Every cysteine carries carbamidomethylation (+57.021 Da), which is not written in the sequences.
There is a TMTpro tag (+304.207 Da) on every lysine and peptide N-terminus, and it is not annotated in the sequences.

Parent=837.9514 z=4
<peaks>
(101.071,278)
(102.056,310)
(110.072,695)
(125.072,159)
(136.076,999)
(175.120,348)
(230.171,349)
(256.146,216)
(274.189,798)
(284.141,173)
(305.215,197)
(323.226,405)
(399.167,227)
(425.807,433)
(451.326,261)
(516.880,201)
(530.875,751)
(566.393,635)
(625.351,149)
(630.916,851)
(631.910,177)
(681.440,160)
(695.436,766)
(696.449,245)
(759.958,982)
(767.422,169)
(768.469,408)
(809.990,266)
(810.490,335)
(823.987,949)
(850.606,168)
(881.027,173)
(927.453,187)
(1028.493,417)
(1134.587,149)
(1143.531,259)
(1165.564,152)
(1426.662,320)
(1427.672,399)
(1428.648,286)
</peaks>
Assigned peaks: 101.071: imm. Q, 102.056: imm. E, 110.072: imm. H, 136.076: imm. Y, 175.120: y1, 256.146: internal-PW-CO, 274.189: y2, 284.141: internal-PW, 305.215: tag ion, 399.167: internal-PWD, 425.807: b2(2+), 530.875: b4(2+), 566.393: b5(2+), 625.351: y5, 630.916: b6(2+), 695.436: b7(2+), 759.958: b8(2+), 767.422: y7, 823.987: b9(2+), 850.606: b2, 927.453: y8, 1028.493: y9, 1143.531: y10, 1426.662: y12, 1427.672: y12+i
Candidate: KLPIAEEEQIYPWDTCAAVHDVR 0.99
Modified residues: only the fixed ones | Molecular formula: C138[13C]14H236N34[15N]4O44S | Calculated monoisotopic mass: 3347.7469 Da | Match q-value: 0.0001 | Protein: E3 ubiquitin-protein ligase UBR3 (Ubr3, Q5U430) | Species: Mus musculus | Measured neutral mass: 3347.776 Da | Stretches of unproven order: K1-L2, P3-I4, I10-Y11, P12-W13, V19-D21

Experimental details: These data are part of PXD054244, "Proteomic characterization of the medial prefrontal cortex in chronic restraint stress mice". The biological material was derived from Mus musculus. Sample details: material: medial prefrontal cortex. The proteins underwent trypsin digestion. MS instrument: Orbitrap Fusion Lumos.